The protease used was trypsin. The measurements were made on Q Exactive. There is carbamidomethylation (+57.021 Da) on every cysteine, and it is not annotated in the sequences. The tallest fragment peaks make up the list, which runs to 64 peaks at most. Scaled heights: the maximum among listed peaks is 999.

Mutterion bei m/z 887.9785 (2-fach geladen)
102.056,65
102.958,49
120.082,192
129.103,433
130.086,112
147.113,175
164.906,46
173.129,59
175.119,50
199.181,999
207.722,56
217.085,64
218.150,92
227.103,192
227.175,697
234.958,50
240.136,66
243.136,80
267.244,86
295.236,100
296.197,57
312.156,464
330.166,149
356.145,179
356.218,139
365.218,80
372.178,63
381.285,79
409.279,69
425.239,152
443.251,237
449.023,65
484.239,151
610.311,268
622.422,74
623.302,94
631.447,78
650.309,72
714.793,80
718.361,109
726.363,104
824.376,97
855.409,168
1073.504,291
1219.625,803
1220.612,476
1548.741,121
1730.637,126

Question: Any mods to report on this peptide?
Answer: No reportable modification.

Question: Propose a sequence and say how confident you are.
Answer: LLESLPEEKIEEFAK
Confidence in the match: almost certain

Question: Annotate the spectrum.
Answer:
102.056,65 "Imm-E"
102.958,49 "none"
120.082,192 "Imm-F"
129.103,433 "y1-H2O"
130.086,112 "y1-NH3"
147.113,175 "y1"
164.906,46 "none"
173.129,59 "none"
175.119,50 "none"
199.181,999 "a2"
207.722,56 "none"
217.085,64 "none"
218.150,92 "y2"
227.103,192 "internal PE"
227.175,697 "b2"
234.958,50 "none"
240.136,66 "none"
243.136,80 "internal LE"
267.244,86 "none"
295.236,100 "none"
296.197,57 "none"
312.156,464 "internal LES-H2O"
330.166,149 "internal LES"
356.145,179 "internal PEE"
356.218,139 "b3"
365.218,80 "y3"
372.178,63 "internal IEE"
381.285,79 "none"
409.279,69 "none"
425.239,152 "b4-H2O"
443.251,237 "b4"
449.023,65 "none"
484.239,151 "internal PEEK"
610.311,268 "y10++"
622.422,74 "none"
623.302,94 "y5"
631.447,78 "none"
650.309,72 "none"
714.793,80 "none"
718.361,109 "none"
726.363,104 "internal PEEKIE"
824.376,97 "none"
855.409,168 "none"
1073.504,291 "none"
1219.625,803 "y10"
1220.612,476 "none"
1548.741,121 "none"
1730.637,126 "none"

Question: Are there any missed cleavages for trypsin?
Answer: The enzyme failed to cut after K9, giving a count of 1.

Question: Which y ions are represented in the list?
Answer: y1, y2, y3, y5 and y10.

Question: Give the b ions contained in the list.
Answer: b2, b3 and b4.